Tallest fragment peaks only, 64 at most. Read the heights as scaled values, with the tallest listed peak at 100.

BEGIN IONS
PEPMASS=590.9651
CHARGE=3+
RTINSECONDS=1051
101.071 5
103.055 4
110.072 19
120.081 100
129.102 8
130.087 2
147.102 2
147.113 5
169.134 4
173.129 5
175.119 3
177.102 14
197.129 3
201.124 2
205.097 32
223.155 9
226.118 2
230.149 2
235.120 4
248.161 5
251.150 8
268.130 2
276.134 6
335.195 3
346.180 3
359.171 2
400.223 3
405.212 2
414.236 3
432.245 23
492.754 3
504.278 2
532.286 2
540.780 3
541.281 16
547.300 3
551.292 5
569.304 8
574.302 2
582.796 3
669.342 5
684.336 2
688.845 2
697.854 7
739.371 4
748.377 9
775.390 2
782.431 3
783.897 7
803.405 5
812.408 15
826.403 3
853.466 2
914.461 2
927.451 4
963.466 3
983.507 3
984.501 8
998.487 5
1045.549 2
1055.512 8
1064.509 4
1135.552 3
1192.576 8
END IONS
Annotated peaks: 147.11 (y1), 248.16 (y2), 335.20 (y3), 432.25 (y4), 569.30 (y5), 684.34 (y6), 697.85 (y12^2), 748.38 (y13^2), 783.90 (y14^2), 812.41 (y15^2), 205.10 (b2), 276.13 (b3), 129.10 (y1-H2O), 130.09 (y1-NH3), 230.15 (y2-H2O), 414.24 (y4-H2O), 551.29 (y5-H2O), 688.85 (y12-H2O^2), 739.37 (y13-H2O^2), 775.39 (y14-NH3^2), 803.41 (y15-H2O^2), 359.17 (b4-H2O), 177.10 (a2), 226.12 (int. PQ), 235.12 (int. HP), 101.07 (immonium Q), 110.07 (immonium H), 120.08 (immonium F)
Top candidate: FGATSERPQIDHPSTK (99%)
Modified residues: none; Formula: C76H119N23O26; Error: +2.1 ppm; Share of listed intensity explained: 67%; Bonds covered: 10 of 15; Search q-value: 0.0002; Protein match: Uncharacterized protein (CHLRE_13g567363v5, A0A2K3CZD8); Position in protein: 23-38; Protein's organism: Chlamydomonas reinhardtii; Residues the ladder does not order: S5-I10

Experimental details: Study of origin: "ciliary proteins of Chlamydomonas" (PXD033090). Taxonomy: Chlamydomonas reinhardtii. Sample conditions: strain: 21gr (CC-1690, mt+); genotype: wild type; material: cilia. enzyme=trypsin. Precursors were fragmented using HCD; instrument: Q Exactive HF.